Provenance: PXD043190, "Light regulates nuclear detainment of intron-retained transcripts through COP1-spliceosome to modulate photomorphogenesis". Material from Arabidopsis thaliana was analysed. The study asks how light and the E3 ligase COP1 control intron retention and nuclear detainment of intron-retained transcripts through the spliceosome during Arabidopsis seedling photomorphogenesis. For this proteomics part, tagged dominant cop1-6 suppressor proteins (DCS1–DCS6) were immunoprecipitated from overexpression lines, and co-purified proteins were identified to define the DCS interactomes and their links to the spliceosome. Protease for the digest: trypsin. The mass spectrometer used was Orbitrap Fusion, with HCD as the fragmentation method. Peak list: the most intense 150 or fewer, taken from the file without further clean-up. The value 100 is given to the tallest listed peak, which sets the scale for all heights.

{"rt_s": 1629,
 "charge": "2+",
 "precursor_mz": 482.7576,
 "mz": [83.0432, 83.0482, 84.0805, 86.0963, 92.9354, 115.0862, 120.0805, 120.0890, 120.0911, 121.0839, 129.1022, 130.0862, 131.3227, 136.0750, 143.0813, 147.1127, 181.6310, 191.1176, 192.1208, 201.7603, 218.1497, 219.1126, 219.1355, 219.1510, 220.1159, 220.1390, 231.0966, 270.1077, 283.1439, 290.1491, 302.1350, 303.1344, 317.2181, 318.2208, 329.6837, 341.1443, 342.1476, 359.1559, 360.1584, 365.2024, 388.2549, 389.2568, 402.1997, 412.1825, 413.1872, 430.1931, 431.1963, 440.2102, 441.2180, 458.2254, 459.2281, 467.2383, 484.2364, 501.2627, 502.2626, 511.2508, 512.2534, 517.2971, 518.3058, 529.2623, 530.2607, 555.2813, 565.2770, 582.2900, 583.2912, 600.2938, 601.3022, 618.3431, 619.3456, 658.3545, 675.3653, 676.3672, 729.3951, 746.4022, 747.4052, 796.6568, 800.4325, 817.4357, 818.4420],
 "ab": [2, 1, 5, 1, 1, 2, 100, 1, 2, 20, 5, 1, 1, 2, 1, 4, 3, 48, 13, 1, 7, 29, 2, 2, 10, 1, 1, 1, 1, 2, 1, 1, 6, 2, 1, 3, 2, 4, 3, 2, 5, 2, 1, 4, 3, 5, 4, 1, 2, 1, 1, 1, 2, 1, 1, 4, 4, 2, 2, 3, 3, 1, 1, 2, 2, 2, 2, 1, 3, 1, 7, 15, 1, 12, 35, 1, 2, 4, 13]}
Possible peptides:
1. FAAGTEAVAK 99%
Molecular formula: C43H69N11O14
Calculated mass: 963.5025 Da
Matched intensity: 65%
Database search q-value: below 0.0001
Measured neutral mass: 963.501 Da
Order not shown by the fragments: none
Ions assigned: imm(K-17) (84.0805), AA-28 internal (115.0862), imm(F) (120.0805), imm(F) M+1 (121.0839), y1-18 (129.1022), y1-17 (130.0862), AA internal (143.0813), y1 (147.1127), a2 (191.1176), a2 M+1 (192.1208), y2 (218.1497), b2 (219.1126), y2 M+1 (219.1510), b2 M+1 (220.1159), TE internal (231.0966), b3 (290.1491), TEA internal (302.1350), y3 (317.2181), y3 M+1 (318.2208), AGTE internal (359.1559), y4 (388.2549), y4 M+1 (389.2568), y5 (517.2971), y6 (618.3431), y7 (675.3653), y8 (746.4022), y9 (817.4357)